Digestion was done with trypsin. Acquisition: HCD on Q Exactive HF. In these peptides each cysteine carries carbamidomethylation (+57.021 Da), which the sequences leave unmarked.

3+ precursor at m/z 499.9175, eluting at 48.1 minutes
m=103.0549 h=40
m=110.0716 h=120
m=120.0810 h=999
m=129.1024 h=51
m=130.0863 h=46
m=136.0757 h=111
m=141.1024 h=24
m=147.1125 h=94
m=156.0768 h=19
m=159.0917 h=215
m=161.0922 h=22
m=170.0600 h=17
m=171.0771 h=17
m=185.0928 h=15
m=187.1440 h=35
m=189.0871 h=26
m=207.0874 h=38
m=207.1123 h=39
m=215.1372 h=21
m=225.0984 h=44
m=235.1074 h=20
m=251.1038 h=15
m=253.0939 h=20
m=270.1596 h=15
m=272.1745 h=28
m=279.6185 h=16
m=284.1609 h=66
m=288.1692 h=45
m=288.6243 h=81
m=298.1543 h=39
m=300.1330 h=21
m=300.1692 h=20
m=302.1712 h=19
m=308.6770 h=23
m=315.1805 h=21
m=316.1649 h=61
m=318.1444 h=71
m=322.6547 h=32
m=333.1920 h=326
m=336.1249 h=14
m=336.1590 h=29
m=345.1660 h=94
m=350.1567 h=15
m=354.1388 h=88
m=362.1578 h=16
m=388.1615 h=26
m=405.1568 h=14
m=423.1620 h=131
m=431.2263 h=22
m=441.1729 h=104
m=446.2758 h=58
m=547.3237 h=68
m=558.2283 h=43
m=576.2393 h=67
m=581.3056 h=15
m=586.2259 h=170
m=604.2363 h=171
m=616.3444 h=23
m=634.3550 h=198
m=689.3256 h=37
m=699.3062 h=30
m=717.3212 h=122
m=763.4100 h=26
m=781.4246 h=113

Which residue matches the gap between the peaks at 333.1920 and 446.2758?
Between the peaks lies a gap of 113.0838, matching leucine or isoleucine (L/I), for which the residue mass is 113.0841.

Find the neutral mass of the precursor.
1496.731 Da = 3 × (m/z − 1.00728).

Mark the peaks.
m/z 147.1125: y1 +K
m/z 333.1920: y2 +W
m/z 446.2758: y3 +I
m/z 547.3237: y4 +T
m/z 634.3550: y5 +S
m/z 781.4246: y6 +F
m/z 354.1388: b3 +TDH
m/z 441.1729: b4 +S
m/z 604.2363: b5 +Y
m/z 717.3212: b6 +I
m/z 129.1024: y1-H2O
m/z 130.0863: y1-NH3
m/z 315.1805: y2-H2O
m/z 316.1649: y2-NH3
m/z 616.3444: y5-H2O
m/z 308.6770: y5-H2O(2+)
m/z 763.4100: y6-H2O
m/z 423.1620: b4-H2O
m/z 586.2259: b5-H2O
m/z 699.3062: b6-H2O
m/z 350.1567: b6-H2O(2+)
m/z 189.0871: a2
m/z 576.2393: a5
m/z 689.3256: a6
m/z 187.1440: TI-CO internal
m/z 207.0874: HS-H2O internal
m/z 207.1123: FS-CO internal
m/z 215.1372: TI internal
m/z 225.0984: HS internal
m/z 235.1074: FS internal
m/z 251.1038: SY internal
m/z 253.0939: DH internal
m/z 272.1745: IW-CO internal
m/z 284.1609: STI-H2O internal
m/z 300.1692: IW internal
m/z 302.1712: STI internal
m/z 388.1615: HSY internal
m/z 110.0716: imm H
m/z 120.0810: imm F
m/z 136.0757: imm Y
m/z 159.0917: imm W

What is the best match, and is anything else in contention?
TDHSYIFSTIWK
Chance of being right: 99%

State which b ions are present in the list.
b3, b4, b5 and b6.